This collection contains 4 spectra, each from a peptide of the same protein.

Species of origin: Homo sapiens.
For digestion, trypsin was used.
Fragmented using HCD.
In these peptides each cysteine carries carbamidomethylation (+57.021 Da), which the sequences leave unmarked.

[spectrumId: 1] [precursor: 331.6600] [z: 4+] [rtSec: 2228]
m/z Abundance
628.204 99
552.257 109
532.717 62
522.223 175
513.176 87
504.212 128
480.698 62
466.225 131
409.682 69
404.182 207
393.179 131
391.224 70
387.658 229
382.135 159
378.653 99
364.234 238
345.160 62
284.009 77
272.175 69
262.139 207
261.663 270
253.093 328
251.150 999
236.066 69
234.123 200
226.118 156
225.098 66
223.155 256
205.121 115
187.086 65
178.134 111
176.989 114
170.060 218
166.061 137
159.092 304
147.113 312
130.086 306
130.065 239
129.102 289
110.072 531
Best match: LHLWDHEMN(deam)K
Estimated probability: 0.99
Interpreted peaks:
y1: 147.113
y2: 262.139
y3: 393.179
y4: 522.223
y6²⁺: 387.658
y7²⁺: 480.698
y9³⁺: 404.182
b2: 251.150
b3: 364.234
b7²⁺: 466.225
y1-H2O: 129.102
y1-NH3: 130.086
y4-H2O: 504.212
y6-H2O²⁺: 378.653
a2: 223.155
internal DH-CO: 225.098
internal DH: 253.093
internal DHE: 382.135
internal DHEM: 513.176
internal HLWD: 552.257
Imm-H: 110.072
Imm-W: 159.092

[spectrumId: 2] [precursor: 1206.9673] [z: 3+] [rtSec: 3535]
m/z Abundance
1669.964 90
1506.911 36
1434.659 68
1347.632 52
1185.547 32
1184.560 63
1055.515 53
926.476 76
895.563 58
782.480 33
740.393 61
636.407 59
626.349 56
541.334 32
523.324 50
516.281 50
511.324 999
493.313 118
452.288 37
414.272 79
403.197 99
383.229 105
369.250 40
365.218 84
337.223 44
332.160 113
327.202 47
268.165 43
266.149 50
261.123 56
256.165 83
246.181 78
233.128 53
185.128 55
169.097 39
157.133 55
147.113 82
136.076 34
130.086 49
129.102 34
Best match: AIALATLQIINDRIYPYAAISYEEWNDPPAVK
Estimated probability: 0.99
Interpreted peaks:
y1: 147.113
y2: 246.181
y4: 414.272
y5: 511.324
y6: 626.349
y7: 740.393
y8: 926.476
y9: 1055.515
y10: 1184.560
y11: 1347.632
y12: 1434.659
b2: 185.128
b3: 256.165
b4: 369.250
b6: 541.334
b8: 782.480
b9: 895.563
b14: 1506.911
b15: 1669.964
y1-H2O: 129.102
y1-NH3: 130.086
b6-H2O: 523.324
b7-H2O: 636.407
a2: 157.133
internal PA: 169.097
internal YP-CO: 233.128
internal YP: 261.123
internal PPA: 266.149
internal PAV: 268.165
internal PYA: 332.160
internal PPAV: 365.218
internal PYAA: 403.197
internal PYAAI: 516.281
Imm-Y: 136.076

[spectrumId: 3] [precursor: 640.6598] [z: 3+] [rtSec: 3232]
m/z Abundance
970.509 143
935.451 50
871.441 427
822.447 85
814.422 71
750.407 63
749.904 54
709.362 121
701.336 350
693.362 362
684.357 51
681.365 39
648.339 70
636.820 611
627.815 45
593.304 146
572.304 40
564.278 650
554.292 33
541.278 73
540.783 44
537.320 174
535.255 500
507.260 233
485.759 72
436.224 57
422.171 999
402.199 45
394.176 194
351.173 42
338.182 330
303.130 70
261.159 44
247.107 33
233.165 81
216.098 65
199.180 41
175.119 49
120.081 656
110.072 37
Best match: (pyro)-QYFLLSSQVGLHPEYR
Estimated probability: 0.99
Interpreted peaks:
y1: 175.119
y2: 338.182
y4: 564.278
y5: 701.336
y5²⁺: 351.173
y6: 814.422
y7: 871.441
y7²⁺: 436.224
y8: 970.509
y8²⁺: 485.759
y10²⁺: 593.304
y11²⁺: 636.820
y12²⁺: 693.362
y13²⁺: 749.904
b3: 422.171
b4: 535.255
b5: 648.339
y9-H2O²⁺: 540.783
y9-NH3²⁺: 541.278
y11-H2O²⁺: 627.815
y12-H2O²⁺: 684.357
a2: 247.107
a3: 394.176
a4: 507.260
internal SQ: 216.098
internal FL-CO: 233.165
internal FL: 261.159
internal SSQ: 303.130
internal SSQV: 402.199
Imm-H: 110.072
Imm-F: 120.081
y13²⁺ 13C: 750.407

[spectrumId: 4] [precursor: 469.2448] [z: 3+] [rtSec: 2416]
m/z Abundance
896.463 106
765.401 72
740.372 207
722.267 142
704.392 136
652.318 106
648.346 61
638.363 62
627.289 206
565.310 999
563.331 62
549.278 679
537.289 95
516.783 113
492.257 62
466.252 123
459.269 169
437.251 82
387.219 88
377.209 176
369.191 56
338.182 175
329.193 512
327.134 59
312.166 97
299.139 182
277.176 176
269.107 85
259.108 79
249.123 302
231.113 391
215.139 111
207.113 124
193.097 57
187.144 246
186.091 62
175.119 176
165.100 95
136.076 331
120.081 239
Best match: EFPDRLVGYPGR
Estimated probability: 0.99
Interpreted peaks:
y1: 175.119
y3: 329.193
y3²⁺: 165.100
y4: 492.257
y5: 549.278
y6: 648.346
y8²⁺: 459.269
y9²⁺: 516.783
y10²⁺: 565.310
y10³⁺: 377.209
y3-NH3: 312.166
b2-H2O: 259.108
b5-H2O: 627.289
b6-H2O: 740.372
b8-H2O: 896.463
a2: 249.123
internal PDR: 369.191
internal PDRLVG: 638.363
Imm-F: 120.081
Imm-Y: 136.076

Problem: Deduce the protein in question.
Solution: Exostosin-2 (EXT2, Q93063).

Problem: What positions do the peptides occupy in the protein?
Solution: QYFLLSSQVGLHPEYR (251-266), AIALATLQIINDRIYPYAAISYEEWNDPPAVK (405-436), EFPDRLVGYPGR (558-569), LHLWDHEMNK (570-579).

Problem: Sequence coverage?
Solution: They cover 70 of 718 residues (10%).